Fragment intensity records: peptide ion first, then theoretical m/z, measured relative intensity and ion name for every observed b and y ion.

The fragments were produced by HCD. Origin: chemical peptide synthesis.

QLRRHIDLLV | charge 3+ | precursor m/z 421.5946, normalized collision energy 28
118.086 19 y1
231.170 2 y2
402.751 1 b6++
460.265 100 b7++
516.807 66 b8++
554.352 1 b4
573.349 41 b9++

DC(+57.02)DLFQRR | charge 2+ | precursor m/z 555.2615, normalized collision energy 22
175.119 4 y1
276.065 2 b2
360.219 32 y5++
391.092 2 b3
417.733 3 y6++
497.748 100 y7++
504.176 1 b4
651.244 1 b5
935.404 4 b7

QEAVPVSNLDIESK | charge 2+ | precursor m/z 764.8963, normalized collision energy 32
147.113 3 y1
234.145 11 y2
258.108 38 b2
329.146 76 b3
363.187 5 y3
428.214 14 b4
476.271 10 y4
525.267 1 b5
551.293 15 y10++
591.298 10 y5
600.827 1 y11++
624.335 1 b6
704.383 5 y6
818.425 4 y7
905.457 17 y8
1004.526 4 y9
1053.521 1 b10
1101.579 100 y10
1200.647 5 y11
1271.684 6 y12
1382.680 1 b13
1400.727 1 y13

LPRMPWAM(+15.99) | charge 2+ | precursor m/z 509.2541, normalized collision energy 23
166.053 87 y1
211.144 3 b2
237.090 53 y2
367.245 6 b3
391.213 5 b6++
423.170 5 y3
426.731 18 b7++
452.712 57 y7++
498.286 21 b4
520.222 18 y4
595.338 4 b5
651.263 6 y5
781.418 60 b6
807.364 11 y6
852.455 100 b7
904.417 21 y7

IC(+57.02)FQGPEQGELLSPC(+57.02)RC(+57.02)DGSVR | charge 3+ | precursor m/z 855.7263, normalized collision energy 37
175.119 56 y1
274.122 55 b2
418.241 100 y4
421.190 11 b3
533.268 8 y5
597.261 12 y10++
653.803 10 y11++
710.345 22 y12++
803.377 21 y14++
867.406 25 y15++
980.454 24 y17++
1008.965 65 y18++
1146.528 23 y20++

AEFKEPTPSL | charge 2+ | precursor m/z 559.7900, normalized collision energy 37
132.102 15 y1
201.087 46 b2
219.134 28 y2
316.187 100 y3
348.155 9 b3
351.676 1 b6++
402.200 1 b7++
417.234 6 y4
476.250 8 b4
514.287 14 y5
605.293 48 b5
643.330 3 y6
702.346 4 b6
771.425 8 y7
803.393 15 b7
918.493 7 y8
987.478 1 b9

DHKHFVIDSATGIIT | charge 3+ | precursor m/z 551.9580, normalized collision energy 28
120.066 53 y1
233.150 31 y2
253.093 9 b2
333.161 1 b5++
381.188 1 b3
382.696 5 b6++
439.238 3 b7++
496.751 3 b8++
540.267 4 b9++
575.786 8 b10++
626.309 8 b11++
654.820 100 b12++
665.315 2 b5
711.362 70 b13++
764.384 2 b6
767.904 8 b14++
877.468 2 b7
992.495 1 b8
1079.527 1 b9
1150.564 1 b10
1251.612 1 b11
1308.633 6 b12
1421.717 1 b13

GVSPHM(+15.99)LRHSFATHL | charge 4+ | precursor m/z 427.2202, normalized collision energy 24
132.102 4 y1
157.097 16 b2
244.129 3 b3
269.161 3 y2
338.177 1 y6++
369.684 1 b7++
370.208 1 y3
410.213 1 y10+++
441.246 4 y4
455.900 58 y11+++
478.241 1 b5
479.907 2 b13+++
488.251 33 y12+++
516.264 1 b9++
517.261 100 y13+++
541.299 2 y9++
550.284 1 y14+++
588.314 1 y5
614.816 4 y10++
668.833 1 b12++
675.346 1 y6
683.346 5 y11++
719.356 1 b13++
812.405 1 y7